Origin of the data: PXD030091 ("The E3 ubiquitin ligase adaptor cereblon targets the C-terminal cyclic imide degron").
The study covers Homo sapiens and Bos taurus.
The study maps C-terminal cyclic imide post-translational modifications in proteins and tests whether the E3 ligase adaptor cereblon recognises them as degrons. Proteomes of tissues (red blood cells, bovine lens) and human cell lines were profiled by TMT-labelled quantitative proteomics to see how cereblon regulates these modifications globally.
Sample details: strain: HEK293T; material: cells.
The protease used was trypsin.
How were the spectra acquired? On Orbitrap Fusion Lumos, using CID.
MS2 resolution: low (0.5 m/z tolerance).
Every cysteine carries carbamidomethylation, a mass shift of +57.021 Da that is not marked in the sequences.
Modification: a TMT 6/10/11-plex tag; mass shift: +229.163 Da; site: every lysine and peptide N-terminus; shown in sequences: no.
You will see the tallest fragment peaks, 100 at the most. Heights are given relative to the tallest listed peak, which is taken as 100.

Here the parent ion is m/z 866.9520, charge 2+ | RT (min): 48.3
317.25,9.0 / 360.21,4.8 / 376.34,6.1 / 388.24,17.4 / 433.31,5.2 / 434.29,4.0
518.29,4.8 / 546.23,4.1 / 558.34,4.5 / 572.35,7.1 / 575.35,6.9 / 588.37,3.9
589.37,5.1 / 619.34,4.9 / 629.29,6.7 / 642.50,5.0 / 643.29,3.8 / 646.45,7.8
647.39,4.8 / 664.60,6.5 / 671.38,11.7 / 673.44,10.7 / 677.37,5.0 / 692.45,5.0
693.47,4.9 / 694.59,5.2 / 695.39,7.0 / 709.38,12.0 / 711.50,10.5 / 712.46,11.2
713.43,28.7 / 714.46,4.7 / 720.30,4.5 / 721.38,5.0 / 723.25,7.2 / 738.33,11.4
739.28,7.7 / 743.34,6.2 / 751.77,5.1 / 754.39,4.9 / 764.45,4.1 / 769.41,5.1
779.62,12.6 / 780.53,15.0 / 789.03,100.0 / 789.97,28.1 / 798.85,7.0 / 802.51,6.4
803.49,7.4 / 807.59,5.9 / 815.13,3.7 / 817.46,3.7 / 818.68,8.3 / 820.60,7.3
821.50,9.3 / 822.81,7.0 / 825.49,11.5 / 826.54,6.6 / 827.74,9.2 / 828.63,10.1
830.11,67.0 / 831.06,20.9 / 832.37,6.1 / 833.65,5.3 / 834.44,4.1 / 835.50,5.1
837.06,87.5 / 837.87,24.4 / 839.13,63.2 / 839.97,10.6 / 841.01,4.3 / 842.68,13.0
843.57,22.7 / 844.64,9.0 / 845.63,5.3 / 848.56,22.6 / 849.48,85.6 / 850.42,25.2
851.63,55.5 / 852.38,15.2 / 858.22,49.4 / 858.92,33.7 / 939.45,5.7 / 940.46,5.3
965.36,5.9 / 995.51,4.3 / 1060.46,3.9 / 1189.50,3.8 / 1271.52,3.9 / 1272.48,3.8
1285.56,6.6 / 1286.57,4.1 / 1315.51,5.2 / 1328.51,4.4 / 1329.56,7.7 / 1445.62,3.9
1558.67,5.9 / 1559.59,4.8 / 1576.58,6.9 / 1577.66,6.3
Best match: SAPSGPVR[+14.0157]SSSGMGGR - 0.40
Observed mass: 1731.889 Da
Ion assignments: y8 738.33, y14²⁺ 673.44, b1 317.25, b2 388.24, b4 572.35, b5 629.29, b7 825.49, b8 995.51, b15 1558.67, y6-H2O 546.23, y8-H2O 720.30, y8-NH3 721.38, b7-H2O 807.59, a2 360.21, precursor-H2O²⁺ 858.22, precursor-NH3²⁺ 858.92, b7+i 826.54, b15+i 1559.59